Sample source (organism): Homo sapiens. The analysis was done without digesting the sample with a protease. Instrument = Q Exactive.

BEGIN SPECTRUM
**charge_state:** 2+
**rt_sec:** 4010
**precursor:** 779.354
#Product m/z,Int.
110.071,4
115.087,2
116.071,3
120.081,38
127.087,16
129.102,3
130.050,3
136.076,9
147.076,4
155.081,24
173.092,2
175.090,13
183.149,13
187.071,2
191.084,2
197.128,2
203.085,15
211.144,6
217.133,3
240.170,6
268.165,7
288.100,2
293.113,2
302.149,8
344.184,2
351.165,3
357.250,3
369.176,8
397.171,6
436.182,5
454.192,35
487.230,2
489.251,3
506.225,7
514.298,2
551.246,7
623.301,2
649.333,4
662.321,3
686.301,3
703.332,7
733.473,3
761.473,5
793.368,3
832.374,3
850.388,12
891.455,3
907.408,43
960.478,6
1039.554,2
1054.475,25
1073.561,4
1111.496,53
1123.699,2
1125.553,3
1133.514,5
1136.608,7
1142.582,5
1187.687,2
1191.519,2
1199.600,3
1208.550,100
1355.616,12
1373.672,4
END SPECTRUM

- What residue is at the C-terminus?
  Glycine, written G.

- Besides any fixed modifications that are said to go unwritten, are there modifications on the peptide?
  Negative.

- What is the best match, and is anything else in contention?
  AMFPGFGGMRPGFEG, very strong, 99%

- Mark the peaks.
  1208.550 [y12]; 1111.496 [y11]; 907.408 [y9]; 120.081 [imm(F)]; 1054.475 [y10]; 155.081 [int. PG]; 127.087 [int. PG-CO]; 203.085 [b2]; 175.090 [a2]; 850.388 [y8]; 1355.616 [y13]; 302.149 [int. FPG]; 506.225 [y5]; 832.374 [y8-H2O]; 662.321 [y6]; 793.368 [y7]; 1191.519 [y12-NH3]; 187.071 [y2-H2O]